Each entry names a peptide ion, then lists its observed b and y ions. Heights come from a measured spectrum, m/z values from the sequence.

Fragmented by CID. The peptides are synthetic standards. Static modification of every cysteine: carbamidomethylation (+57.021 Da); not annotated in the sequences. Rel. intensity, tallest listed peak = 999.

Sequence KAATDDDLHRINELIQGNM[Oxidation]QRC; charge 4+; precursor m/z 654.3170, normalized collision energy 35
853.447	999 b15^2
796.905	936 b14^2
531.606	686 b14^3
812.740	508 b21^3
781.308	496 y6
718.020	418 b19^3
909.367	339 y7
917.476	324 b16^2
630.994	306 b17^3
455.187	264 y7^2
569.300	262 b15^3
782.030	214 y19^3
829.389	174 y21^3
740.363	162 b13^2
493.911	147 b13^3
610.244	141 y4
463.208	137 y3
760.706	131 b20^3
724.286	121 y5
669.008	116 b18^3
717.305	105 b7
391.158	94 y6^2
945.987	93 b17^2
602.278	90 b6
633.321	84 y15^3
511.729	71 y8^2
335.150	62 y2
710.006	47 y17^3
362.647	47 y5^2
830.389	42 b8
618.820	41 b11^2
675.842	35 b12^2
805.710	33 y20^3
562.278	32 b10^2
487.251	29 b5
595.626	26 y14^3
1022.451	26 y8
1003.008	21 b18^2
568.271	19 y9^2
305.625	18 y4^2
748.348	17 y18^3
746.356	17 y12^2
689.814	16 y11^2
484.228	15 b9^2
1076.526	15 b19^2
671.663	14 y16^3
450.897	11 b12^3
412.883	8 b11^3
375.188	8 b10^3
967.448	7 b9
359.156	6 b7^2
949.478	4 y15^2
232.108	4 y3^2
271.176	3 b3
244.129	3 b5^2
372.224	3 b4
1123.549	3 b10
1135.535	2 y9
323.154	2 b9^3
1264.577	2 y10
200.139	2 b2
1064.505	1 y17^2
1172.542	1 y19^2
1236.633	1 b11
1218.606	1 b21^2
1378.620	1 y11

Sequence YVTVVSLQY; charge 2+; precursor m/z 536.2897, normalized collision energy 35
890.498	999 b8
762.440	558 b7
182.081	533 y1
310.140	323 y2
423.224	102 y3
510.256	87 y4
649.356	77 b6
463.255	59 b4
562.324	53 b5
609.324	19 y5
908.509	12 y8
809.440	8 y7
364.187	6 b3
263.139	5 b2

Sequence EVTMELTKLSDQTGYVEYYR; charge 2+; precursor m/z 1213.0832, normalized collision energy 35
1178.548	999 y9
1380.607	704 y11
1247.619	489 b11
1493.691	475 y12
1045.560	318 b9
949.441	208 y7
1293.575	204 y10
1050.489	190 y8
630.288	174 y4
1621.786	172 y13
501.246	148 y3
1132.592	130 b10
1722.833	107 y14
729.357	100 y5
804.381	89 b7
1048.504	68 y17^2
1476.725	67 b13
703.333	66 b6
932.476	62 b8
892.420	61 y6
590.249	38 b5
1835.917	28 y15
1533.746	28 b14
1795.878	28 b16
1375.677	26 b12
898.443	22 b16^2
1696.810	20 b15
1099.028	19 y18^2
982.984	16 y16^2
461.206	16 b4
1924.921	15 b17
688.342	14 b12^2
1044.496	12 b18^2
767.377	10 b14^2
962.964	9 b17^2
647.291	7 y10^2
1126.027	5 b19^2
738.866	5 b13^2
624.313	4 b11^2
566.800	4 b10^2
848.909	4 b15^2
747.349	3 y12^2
338.182	2 y2